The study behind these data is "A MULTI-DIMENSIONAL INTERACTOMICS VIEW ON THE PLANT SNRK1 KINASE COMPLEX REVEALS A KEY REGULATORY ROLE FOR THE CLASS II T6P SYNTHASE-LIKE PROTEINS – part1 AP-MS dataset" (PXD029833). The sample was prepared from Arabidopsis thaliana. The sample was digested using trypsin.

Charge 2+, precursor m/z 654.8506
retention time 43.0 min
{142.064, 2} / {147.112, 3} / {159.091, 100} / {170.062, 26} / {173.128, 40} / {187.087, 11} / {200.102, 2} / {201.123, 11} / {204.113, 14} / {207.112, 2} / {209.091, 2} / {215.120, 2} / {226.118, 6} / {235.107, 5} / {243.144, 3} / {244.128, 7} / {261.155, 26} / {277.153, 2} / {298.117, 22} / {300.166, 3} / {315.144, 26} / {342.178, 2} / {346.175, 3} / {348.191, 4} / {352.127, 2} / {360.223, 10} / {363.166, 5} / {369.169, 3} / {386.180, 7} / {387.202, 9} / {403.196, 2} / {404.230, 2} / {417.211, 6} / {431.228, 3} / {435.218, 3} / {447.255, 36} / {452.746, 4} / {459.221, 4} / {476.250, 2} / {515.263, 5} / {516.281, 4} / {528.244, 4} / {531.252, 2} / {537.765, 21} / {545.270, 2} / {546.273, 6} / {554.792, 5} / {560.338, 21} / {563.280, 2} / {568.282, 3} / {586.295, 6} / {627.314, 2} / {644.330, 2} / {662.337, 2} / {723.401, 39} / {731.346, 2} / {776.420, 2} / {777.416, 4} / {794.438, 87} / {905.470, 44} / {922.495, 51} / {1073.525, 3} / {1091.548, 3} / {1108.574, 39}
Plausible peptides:
  SLWQAYLSVNK | secure, 99%
Modified residues: none
Chemical formula: C61H93N15O17
Monoisotopic mass: 1307.6874 Da
Precursor mass error: -0.6 ppm
Intensity explained: 79%
Cleavages seen: 9 of 10
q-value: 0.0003
Species: Arabidopsis thaliana
Precursor neutral mass: 1307.687 Da
Matched peaks: {"y1": 147.112, "W immonium": 159.091, "a2": 173.128, "internal QA": 200.102, "b2": 201.123, "internal AY-CO": 207.112, "internal AY": 235.107, "y2-H2O": 243.144, "y2-NH3": 244.128, "y2": 261.155, "internal YL": 277.153, "internal WQ": 315.144, "internal AYL": 348.191, "y3": 360.223, "internal QAY": 363.166, "internal WQA": 386.180, "b3": 387.202, "y4": 447.255, "y8-H2O++": 452.746, "internal QAYL": 476.250, "b4": 515.263, "y9-NH3++": 546.273, "y9++": 554.792, "y5": 560.338, "b5-H2O": 568.282, "b5": 586.295, "y6": 723.401, "b6-H2O": 731.346, "y7-H2O": 776.420, "y7-NH3": 777.416, "y7": 794.438, "y8-NH3": 905.470, "y8": 922.495, "y9-NH3": 1091.548, "y9": 1108.574}